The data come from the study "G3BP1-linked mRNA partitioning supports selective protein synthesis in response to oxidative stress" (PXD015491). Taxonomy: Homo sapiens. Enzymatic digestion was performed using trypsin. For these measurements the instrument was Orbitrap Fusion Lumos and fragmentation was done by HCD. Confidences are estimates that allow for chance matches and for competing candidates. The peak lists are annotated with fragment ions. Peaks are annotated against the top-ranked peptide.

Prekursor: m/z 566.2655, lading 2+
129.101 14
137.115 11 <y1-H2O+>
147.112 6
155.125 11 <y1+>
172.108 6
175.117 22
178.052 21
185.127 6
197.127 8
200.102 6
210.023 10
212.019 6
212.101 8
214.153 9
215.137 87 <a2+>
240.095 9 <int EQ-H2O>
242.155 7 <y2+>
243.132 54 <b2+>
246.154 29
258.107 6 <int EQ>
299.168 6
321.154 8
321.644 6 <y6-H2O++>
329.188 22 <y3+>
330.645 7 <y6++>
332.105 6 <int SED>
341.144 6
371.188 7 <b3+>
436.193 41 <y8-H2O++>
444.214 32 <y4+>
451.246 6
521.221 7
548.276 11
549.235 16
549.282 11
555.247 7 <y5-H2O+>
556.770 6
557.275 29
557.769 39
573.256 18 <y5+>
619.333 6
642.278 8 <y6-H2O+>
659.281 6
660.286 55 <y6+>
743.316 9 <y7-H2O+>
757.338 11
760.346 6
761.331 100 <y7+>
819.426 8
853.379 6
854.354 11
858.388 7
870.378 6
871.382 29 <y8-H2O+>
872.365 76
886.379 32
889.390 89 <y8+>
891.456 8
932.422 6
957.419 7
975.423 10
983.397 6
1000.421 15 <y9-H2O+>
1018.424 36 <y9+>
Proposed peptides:
#1 LEQTSEDSSK[+8.0142] (99%)
Theoretical neutral mass: 1130.5183 Da
Precursor mass error: -1.6 ppm
Intensity explained: 57%
Protein: 5'-nucleotidase (NT5E, P21589)
Organism: Homo sapiens
Neutral mass: 1130.516 Da
Order taken from the database: none